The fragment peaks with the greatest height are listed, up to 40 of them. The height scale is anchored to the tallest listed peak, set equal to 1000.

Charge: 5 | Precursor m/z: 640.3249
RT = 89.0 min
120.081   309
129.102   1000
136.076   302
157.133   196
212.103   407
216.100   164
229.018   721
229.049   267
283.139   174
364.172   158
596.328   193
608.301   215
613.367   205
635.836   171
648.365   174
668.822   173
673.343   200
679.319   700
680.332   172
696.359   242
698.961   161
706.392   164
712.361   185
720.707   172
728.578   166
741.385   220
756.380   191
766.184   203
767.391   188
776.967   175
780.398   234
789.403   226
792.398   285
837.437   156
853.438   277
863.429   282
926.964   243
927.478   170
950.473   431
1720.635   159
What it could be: {"KKVADALTNAVAH(cam)VDDM(ox)PNALSALSDLHAH": 0.20, "KKVADALTNAVAHVD(cam)DM(ox)PNALSALSDLHAH": 0.05, "KKVADALTNAVAHVDD(cam)M(ox)PNALSALSDLHAH": 0.05}
Positional isomers that this scan does not fully resolve.
Observed mass: 3196.588 Da
Matched peaks, assuming the first: b2^2+ 129.102, int. PNA 283.139, y3 364.172, b6 613.367, y13^2+ 673.343, y6 679.319, b20^3+ 712.361, y7 792.398, b16^2+ 853.438, y8 863.429, b17^2+ 926.964, y9 950.473

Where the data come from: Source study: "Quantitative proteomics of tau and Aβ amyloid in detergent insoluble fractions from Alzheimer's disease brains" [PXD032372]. Sample origin: Homo sapiens. Sample details: material: frontal cortex; clinical group: Alzheimer's disease. enzyme=Lys-N. Spectra were acquired by HCD fragmentation; the instrument was Orbitrap Eclipse.